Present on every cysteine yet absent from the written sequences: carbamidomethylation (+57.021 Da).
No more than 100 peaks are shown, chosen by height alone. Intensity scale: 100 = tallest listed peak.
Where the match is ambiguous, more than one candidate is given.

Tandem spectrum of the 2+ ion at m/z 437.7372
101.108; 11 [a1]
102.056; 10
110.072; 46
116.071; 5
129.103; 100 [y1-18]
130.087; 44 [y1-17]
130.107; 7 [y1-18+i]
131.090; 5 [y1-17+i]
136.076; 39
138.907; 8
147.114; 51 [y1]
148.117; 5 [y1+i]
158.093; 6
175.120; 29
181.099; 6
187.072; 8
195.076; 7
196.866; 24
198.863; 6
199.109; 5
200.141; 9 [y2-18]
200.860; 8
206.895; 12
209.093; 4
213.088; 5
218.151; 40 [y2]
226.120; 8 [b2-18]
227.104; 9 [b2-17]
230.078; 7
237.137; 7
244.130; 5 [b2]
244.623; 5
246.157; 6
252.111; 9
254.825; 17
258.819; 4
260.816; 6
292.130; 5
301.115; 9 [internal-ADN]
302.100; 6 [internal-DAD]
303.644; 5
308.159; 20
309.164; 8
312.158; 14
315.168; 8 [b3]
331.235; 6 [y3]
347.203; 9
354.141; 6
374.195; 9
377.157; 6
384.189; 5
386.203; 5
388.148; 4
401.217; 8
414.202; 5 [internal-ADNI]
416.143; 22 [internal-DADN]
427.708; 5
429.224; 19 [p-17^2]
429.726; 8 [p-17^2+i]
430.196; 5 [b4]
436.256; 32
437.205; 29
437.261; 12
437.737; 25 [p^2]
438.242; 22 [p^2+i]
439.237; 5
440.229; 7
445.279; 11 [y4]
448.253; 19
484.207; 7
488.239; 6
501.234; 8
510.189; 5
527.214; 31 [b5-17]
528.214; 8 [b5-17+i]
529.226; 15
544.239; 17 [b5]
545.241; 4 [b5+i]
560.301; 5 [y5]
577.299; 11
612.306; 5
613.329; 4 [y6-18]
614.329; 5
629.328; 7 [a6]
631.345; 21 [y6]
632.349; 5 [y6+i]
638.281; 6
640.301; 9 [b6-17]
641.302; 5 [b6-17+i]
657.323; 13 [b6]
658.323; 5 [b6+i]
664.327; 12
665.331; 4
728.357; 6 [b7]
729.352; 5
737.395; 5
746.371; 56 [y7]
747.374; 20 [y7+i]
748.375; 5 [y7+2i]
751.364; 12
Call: KDADNIAK
Confidence: 99%
Alternative assignments: none close
Modified residues: none
Molecular formula: C36H63N11O14
Monoisotopic mass: 873.4556 Da
Species: Candida albicans
Order not shown by the fragments: none

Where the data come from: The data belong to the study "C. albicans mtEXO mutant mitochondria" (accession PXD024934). Sample from Candida albicans. The sample: material: isolated mitochondria; extract: FASP trypsin digest. The digesting enzyme was trypsin. Recorded with HCD fragmentation (instrument: LTQ Orbitrap Elite).